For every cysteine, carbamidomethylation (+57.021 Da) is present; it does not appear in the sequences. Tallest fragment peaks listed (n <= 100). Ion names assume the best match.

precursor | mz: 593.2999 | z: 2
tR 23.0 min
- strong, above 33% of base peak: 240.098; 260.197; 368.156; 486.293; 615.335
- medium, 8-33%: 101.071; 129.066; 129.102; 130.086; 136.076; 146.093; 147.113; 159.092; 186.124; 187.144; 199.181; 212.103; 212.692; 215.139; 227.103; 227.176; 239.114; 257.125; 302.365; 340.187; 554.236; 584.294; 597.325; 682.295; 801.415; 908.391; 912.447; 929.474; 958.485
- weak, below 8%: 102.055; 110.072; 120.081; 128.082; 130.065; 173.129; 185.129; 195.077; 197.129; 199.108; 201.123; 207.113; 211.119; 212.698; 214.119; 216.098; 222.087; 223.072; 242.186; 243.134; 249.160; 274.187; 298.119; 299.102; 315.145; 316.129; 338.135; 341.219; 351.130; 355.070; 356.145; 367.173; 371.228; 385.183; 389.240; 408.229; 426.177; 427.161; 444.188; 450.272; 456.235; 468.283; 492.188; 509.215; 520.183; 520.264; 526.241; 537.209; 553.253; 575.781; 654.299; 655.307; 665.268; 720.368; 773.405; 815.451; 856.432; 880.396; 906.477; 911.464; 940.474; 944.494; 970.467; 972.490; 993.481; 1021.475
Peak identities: y1 = 147.113 | y2 = 260.197 | y3 = 389.240 | y4 = 486.293 | y5 = 615.335 | y6 = 801.415 | y7 = 929.474 | b2 = 257.125 | b3 = 385.183 | y1-H2O = 129.102 | y1-NH3 = 130.086 | y2-H2O = 242.186 | y3-H2O = 371.228 | y4-H2O = 468.283 | y5-H2O = 597.325 | y7-H2O = 911.464 | y7-NH3 = 912.447 | y7-H2O²⁺ = 456.235 | y8-H2O²⁺ = 520.264 | b2-H2O = 239.114 | b2-NH3 = 240.098 | b3-H2O = 367.173 | b3-NH3 = 368.156 | b4-H2O = 553.253 | b4-NH3 = 554.236 | b5-H2O = 682.295 | b7-H2O = 908.391 | b8-H2O = 1021.475 | a1 = 101.071 | prec-H2O²⁺ = 584.294 | int(EP-CO) = 199.108 | int(EL-CO) = 215.139 | int(EP) = 227.103 | int(EL) = 243.134 | int(WE-H2O) = 298.119 | int(QW) = 315.145 | int(WE) = 316.129 | int(EPE-H2O) = 338.135 | int(PEL) = 340.187 | int(EPE) = 356.145 | int(QWE-H2O) = 426.177 | int(QWE) = 444.188 | immonium E = 102.055 | immonium W = 159.092
Putative peptide: QQQWEPELK
How sure: high, 99%
PTMs: none; Matched intensity: 68%; Bond coverage: 7 of 8; Protein's organism: Legionella pneumophila; Residues the ladder does not order: none

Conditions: Organism of origin: Legionella pneumophila. Digestion was done with trypsin. Instrument: Q Exactive; fragmentation: HCD.